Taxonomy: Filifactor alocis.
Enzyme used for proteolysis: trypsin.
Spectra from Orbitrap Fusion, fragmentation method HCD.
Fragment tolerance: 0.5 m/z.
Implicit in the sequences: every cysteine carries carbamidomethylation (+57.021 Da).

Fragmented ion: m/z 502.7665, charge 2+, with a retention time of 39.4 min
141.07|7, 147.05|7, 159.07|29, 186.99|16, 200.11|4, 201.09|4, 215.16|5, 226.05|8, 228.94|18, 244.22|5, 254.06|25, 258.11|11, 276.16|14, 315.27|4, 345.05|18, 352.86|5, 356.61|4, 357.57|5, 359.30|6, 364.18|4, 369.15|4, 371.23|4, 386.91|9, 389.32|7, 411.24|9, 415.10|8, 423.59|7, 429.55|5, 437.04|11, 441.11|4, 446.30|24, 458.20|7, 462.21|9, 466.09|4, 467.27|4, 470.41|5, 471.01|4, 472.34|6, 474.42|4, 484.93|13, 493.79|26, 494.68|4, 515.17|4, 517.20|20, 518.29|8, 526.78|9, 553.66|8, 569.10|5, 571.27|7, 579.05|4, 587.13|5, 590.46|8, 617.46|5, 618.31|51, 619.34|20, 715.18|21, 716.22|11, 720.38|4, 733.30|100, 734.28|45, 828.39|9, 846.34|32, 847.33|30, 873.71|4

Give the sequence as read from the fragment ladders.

Since the precursor at m/z 502.7665 has charge 2+, its neutral mass is 1003.518 Da.

The y series goes from the C-terminus, and its starting value is water plus a proton (19.018):
y1 147.05: +128.03 = K/Q
y2 276.16: +129.11 = E
y3 389.32: +113.16 = L/I
y4 446.30: +56.98 = G
y5 517.20: +70.90 = A
y6 618.31: +101.11 = T
y7 733.30: +114.99 = D
y8 846.34: +113.04 = L/I
Final y -> MH+: 158.19 = a gap (could be A + S, or G + T, in either order)

Here is the b series, read from the N-terminus and starting from a proton (1.007):
b2 159.07: +158.06 = a gap (could be A + S, or G + T, in either order)
b4 386.91: +227.84 = a gap (could be D + L/I, or E + V, or M + P, or N + N, in either order)

Reading, N- to C-terminus: <gap 158.06>LDTAGLE(K/Q) (unresolved stretches are given as masses). Read L as L or I.

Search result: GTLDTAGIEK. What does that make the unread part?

GT weighs 158.069, for the gap of 158.06.
Calculated mass 1003.519 Da; observed 1003.518 Da.

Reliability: very strong
Peak assignments: 147.05 (y1), 276.16 (y2), 389.32 (y3), 446.30 (y4), 517.20 (y5), 618.31 (y6), 733.30 (y7), 846.34 (y8), 159.07 (b2), 386.91 (b4), 258.11 (y2-H2O), 371.23 (y3-H2O), 828.39 (y8-H2O), 141.07 (b2-H2O), 254.06 (b3-H2O), 369.15 (b4-H2O), 244.22 (a3), 493.79 (precursor-H2O++), 518.29 (y5 isotope), 619.34 (y6 isotope), 734.28 (y7 isotope)